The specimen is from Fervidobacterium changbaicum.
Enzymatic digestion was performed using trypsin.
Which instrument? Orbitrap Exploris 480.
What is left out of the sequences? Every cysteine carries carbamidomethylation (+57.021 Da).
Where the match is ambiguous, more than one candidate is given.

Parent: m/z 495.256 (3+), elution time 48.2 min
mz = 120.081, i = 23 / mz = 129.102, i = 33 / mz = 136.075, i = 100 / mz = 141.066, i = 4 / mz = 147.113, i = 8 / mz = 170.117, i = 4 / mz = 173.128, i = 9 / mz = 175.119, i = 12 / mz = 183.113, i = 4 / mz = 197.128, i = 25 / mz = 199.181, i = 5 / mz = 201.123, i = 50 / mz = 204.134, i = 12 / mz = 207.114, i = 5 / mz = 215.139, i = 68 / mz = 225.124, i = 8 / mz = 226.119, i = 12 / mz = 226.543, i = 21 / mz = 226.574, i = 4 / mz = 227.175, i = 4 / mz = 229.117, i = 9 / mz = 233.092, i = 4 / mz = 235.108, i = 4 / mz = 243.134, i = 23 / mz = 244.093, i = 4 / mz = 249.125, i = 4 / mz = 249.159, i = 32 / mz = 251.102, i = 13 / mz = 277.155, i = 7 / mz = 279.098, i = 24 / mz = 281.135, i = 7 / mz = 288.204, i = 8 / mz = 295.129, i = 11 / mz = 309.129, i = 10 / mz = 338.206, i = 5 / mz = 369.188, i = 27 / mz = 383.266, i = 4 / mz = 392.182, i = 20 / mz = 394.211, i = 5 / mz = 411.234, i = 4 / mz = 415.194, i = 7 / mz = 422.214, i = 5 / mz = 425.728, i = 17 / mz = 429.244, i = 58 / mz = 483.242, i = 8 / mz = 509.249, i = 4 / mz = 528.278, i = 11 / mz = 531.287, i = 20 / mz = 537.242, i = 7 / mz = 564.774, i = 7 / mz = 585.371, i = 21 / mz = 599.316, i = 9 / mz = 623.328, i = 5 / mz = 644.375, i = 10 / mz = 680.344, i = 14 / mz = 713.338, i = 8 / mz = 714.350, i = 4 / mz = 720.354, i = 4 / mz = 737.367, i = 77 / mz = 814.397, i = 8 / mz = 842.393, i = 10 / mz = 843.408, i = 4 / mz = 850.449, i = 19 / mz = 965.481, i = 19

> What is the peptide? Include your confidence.
ELLYDIGGGHPQGK
Reliability: 99%

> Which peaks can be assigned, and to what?
129.102 [y1-H2O+], 136.075 [imm. Y], 147.113 [y1+], 199.181 [int. LL-CO], 201.123 [int. DI-CO], 204.134 [y2+], 215.139 [a2+], 225.124 [b2-H2O+], 226.119 [int. PQ], 227.175 [int. LL], 229.117 [int. DI], 243.134 [b2+], 249.159 [int. LY-CO], 251.102 [int. YD-CO], 277.155 [int. LY], 279.098 [int. YD], 309.129 [int. GGGH], 338.206 [b3-H2O+], 369.188 [y8++], 392.182 [int. LYD], 411.234 [y4-H2O+], 425.728 [y9++], 429.244 [y4+], 483.242 [y10++], 564.774 [y11++], 623.328 [y6+], 680.344 [y7+], 737.367 [y8+], 850.449 [y9+], 965.481 [y10+]

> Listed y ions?
y1, y2, y4, y6, y7, y8, y9, y10 and y11.

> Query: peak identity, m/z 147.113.
m/z 147.113, ion y1+, the last residue (K), charge 1+.

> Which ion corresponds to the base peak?
The peak at m/z 136.075 is assigned to imm. Y, which represents the immonium ion of tyrosine.

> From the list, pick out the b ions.
b2.